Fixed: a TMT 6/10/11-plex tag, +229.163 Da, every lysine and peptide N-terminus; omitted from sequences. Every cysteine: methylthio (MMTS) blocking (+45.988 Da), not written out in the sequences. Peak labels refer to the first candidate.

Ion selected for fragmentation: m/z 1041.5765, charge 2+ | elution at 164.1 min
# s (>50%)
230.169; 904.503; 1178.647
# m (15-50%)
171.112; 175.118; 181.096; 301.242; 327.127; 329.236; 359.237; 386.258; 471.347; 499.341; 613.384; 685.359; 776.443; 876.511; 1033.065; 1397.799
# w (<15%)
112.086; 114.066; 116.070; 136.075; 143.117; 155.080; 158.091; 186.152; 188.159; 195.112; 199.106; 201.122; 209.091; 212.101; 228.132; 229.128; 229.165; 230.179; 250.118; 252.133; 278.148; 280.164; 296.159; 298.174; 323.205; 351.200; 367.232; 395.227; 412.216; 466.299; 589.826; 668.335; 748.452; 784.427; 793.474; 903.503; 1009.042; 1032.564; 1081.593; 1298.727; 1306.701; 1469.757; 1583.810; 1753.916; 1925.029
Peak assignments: 112.086 -> imm. R-NH3; 136.075 -> imm. Y; 143.117 -> int. GI-CO; 155.080 -> int. PG; 158.091 -> y1-NH3; 171.112 -> int. GI; 175.118 -> y1; 181.096 -> int. PT-H2O; 195.112 -> int. PP; 199.106 -> int. PT; 201.122 -> int. TV; 212.101 -> int. PGG; 228.132 -> int. IN; 229.128 -> y2-NH3; 230.169 -> cleaved tag; 278.148 -> int. PPT-H2O; 280.164 -> int. PTV-H2O; 296.159 -> int. PPT; 298.174 -> int. PTV; 301.242 -> a1; 327.127 -> int. PGGD; 329.236 -> b1; 359.237 -> y3; 386.258 -> b2; 395.227 -> int. PPTV; 471.347 -> a3; 499.341 -> b3; 589.826 -> y12 2+; 613.384 -> b4; 668.335 -> y7-NH3; 685.359 -> y7; 748.452 -> a5; 776.443 -> b5; 784.427 -> y8; 876.511 -> a6; 904.503 -> b6; 1032.564 -> prec-H2O 2+; 1033.065 -> prec-NH3 2+; 1081.593 -> y11; 1178.647 -> y12; 1298.727 -> b10; 1306.701 -> y13; 1397.799 -> b11; 1469.757 -> y14; 1583.810 -> y15; 1753.916 -> y17
Rank 1: VGINYQPPTVVPGGDLAR (prob. 99%)
Precursor error: -4.2 ppm | Share of listed intensity explained: 90% | Bond coverage: 11 of 17 | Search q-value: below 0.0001 | Protein: Tubulin alpha-1C chain (Tuba1c, Q6AYZ1) | Residues: 353-370 | Taxon: Rattus norvegicus | Observed mass: 2081.138 Da | Stretches of unproven order: P8-V10, P12-D15, L16-A17

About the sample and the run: The study covers Mus musculus and Rattus norvegicus. Protein cleavage by trypsin. The mass spectrometer was Q Exactive HF.